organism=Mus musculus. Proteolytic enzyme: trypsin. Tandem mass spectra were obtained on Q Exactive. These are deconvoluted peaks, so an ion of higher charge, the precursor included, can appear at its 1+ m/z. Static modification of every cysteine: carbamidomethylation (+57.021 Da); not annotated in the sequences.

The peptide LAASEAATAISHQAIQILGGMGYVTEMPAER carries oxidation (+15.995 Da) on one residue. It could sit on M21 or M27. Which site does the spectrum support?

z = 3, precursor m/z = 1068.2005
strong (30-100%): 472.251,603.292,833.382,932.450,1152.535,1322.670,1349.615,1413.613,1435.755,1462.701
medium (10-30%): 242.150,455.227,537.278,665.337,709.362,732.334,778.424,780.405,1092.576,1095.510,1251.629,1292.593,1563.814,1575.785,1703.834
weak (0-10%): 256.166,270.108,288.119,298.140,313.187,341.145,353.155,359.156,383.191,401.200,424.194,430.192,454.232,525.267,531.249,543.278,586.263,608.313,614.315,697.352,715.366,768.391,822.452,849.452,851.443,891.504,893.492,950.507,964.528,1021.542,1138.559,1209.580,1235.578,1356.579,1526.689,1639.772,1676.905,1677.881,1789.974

Ion(s) y5 at 603.292, y7 at 833.382 and y10 at 1152.535: match for M21, no match for M27. site: M21 | peptide: LAASEAATAISHQAIQILGGM(+15.99)GYVTEMPAER.

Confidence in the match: almost certain
Matched peaks: y4 at 472.251 | y5 at 603.292 | y6 at 732.334 | y7 at 833.382 | y8 at 932.450 | y9 at 1095.510 | y10 at 1152.535 | y13 at 1413.613 | y14 at 1526.689 | y15 at 1639.772 | b3 at 256.166 | b6 at 543.278 | b7 at 614.315 | b8 at 715.366 | b13 at 1251.629 | b14 at 1322.670 | b15 at 1435.755 | b16 at 1563.814 | b17 at 1676.905 | b18 at 1789.974 | y4-NH3 at 455.227 | y5-NH3 at 586.263 | y11-CH4SO at 1235.578 | y12-CH4SO at 1292.593 | y13-CH4SO at 1349.615 | y14-CH4SO at 1462.701 | y15-CH4SO at 1575.785 | y16-CH4SO at 1703.834 | b5-H2O at 454.232 | b6-H2O at 525.267 | b8-H2O at 697.352 | b9-H2O at 768.391 | internal IQ at 242.150 | internal ASE-H2O at 270.108 | internal ASE at 288.119 | internal PAE at 298.140 | internal QAI at 313.187 | internal SHQ at 353.155 | internal AASE at 359.156 | internal SHQA at 424.194